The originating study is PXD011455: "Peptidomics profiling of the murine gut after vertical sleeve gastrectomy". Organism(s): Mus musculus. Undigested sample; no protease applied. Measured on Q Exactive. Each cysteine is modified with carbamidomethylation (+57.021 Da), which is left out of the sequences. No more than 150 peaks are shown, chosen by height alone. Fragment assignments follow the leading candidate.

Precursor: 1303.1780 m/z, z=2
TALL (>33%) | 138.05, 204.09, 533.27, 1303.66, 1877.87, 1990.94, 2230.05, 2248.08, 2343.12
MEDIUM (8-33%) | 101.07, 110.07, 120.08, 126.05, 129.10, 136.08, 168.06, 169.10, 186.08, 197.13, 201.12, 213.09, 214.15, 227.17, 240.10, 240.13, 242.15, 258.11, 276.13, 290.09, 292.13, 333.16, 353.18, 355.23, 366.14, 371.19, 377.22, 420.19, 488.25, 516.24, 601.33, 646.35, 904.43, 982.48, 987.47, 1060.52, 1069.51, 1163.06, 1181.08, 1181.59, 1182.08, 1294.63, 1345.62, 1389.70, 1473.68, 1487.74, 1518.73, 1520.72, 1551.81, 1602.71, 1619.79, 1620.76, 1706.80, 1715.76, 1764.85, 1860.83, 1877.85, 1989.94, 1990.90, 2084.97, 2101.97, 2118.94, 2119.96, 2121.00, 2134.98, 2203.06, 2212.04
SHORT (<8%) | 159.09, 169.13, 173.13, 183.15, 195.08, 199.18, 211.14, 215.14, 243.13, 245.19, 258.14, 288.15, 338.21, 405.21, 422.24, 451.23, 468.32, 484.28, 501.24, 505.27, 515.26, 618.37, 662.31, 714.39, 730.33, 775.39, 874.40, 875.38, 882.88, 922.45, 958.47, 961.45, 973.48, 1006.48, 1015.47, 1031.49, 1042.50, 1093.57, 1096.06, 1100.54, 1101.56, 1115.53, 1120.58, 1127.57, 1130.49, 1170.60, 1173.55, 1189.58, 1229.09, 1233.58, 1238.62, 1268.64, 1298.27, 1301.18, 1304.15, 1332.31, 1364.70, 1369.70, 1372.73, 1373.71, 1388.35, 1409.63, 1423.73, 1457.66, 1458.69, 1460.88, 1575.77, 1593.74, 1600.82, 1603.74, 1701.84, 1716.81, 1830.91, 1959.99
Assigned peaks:
2248.08 → b20
2230.05 → b20-H2O
1877.87 → b17
2343.12 → b21-H2O
1990.94 → b18
533.27 → b5
2101.97 → b19-H2O
1389.70 → b12
371.19 → int(QIE)
987.47 → b9-H2O
1060.52 → b19 2+
1181.59 → b21 2+ iso1
120.08 → imm F
1487.74 → y13
1706.80 → b15
420.19 → int(SGFQ)
1619.79 → b14
1181.08 → b21 2+
242.15 → int(QI)
646.35 → b6
1518.73 → b13
1294.63 → precursor-NH3 2+
258.11 → int(EQ)
214.15 → int(QI-CO)
101.07 → imm Q
353.18 → int(QIE-H2O)
1860.83 → b17-NH3
201.12 → b2
377.22 → a4
197.13 → int(TI-H2O)
355.23 → int(QLL)
333.16 → int(GFQ)
516.24 → b5-NH3
240.10 → int(EQ-H2O)
276.13 → int(FQ)
292.13 → int(SGF)
240.13 → b3-H2O
904.43 → b8
227.17 → y2-H2O
1115.53 → b20-H2O 2+
1229.09 → b22-NH3 2+
1600.82 → y14
1959.99 → y17
1830.91 → y16
245.19 → y2
1372.73 → y12
515.26 → b5-H2O
775.39 → b7
1233.58 → b11
258.14 → b3
405.21 → b4
505.27 → a5
1100.54 → b10-H2O
243.13 → int(IE)
484.28 → int(LEQL)
1101.56 → b10-NH3
215.14 → int(TI)
173.13 → a2
Possible peptides:
1. ISGFQIEETIDRETSGNLEQLLL - 0.99
Modifications: none
Precursor error: +5.1 ppm
Bonds covered: 19 of 22
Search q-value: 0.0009
Source protein: Annexin A5 (Anxa5, P48036)
Species: Mus musculus
Neutral mass: 2604.341 Da